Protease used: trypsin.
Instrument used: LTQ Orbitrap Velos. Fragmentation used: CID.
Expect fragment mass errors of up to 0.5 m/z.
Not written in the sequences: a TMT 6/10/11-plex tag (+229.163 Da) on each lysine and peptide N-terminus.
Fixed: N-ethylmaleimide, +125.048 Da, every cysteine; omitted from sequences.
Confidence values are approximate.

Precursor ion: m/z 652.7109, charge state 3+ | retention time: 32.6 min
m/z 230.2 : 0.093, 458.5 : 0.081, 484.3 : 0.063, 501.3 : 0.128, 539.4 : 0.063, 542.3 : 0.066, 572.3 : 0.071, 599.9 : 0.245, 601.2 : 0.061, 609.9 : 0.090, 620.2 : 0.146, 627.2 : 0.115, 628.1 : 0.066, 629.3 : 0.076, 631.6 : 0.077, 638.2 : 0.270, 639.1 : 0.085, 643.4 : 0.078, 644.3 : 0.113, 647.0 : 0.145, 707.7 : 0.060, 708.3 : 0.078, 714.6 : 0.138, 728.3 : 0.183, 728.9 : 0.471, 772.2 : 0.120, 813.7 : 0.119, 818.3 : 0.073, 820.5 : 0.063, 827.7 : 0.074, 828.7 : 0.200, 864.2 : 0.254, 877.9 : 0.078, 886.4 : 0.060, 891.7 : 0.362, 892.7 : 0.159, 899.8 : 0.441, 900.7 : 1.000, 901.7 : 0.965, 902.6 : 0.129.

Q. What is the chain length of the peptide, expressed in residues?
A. Peptide length = 13 residues.

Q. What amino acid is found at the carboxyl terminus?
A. Arginine [R].

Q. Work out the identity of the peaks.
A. y6++ = 458.5 | y4-NH3 = 484.3 | y4 = 501.3 | b3 = 542.3 | y7++ = 572.3 | b4 = 629.3 | precursor-H2O+++ = 647.0 | b9++ = 728.3 | y11++ = 772.2 | b6 = 813.7 | b11++ = 827.7 | y12++ = 828.7 | b12++ = 891.7

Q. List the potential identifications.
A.
1) ALQSLACGKPTQR, firm, 99%

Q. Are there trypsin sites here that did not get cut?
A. No, none.

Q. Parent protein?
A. Cullin-3 (Cul3, Q9JLV5), residues 630 to 642 (other genes whose proteins hold it: 1).

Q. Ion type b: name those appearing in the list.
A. b3, b4, b6, b9, b11 and b12.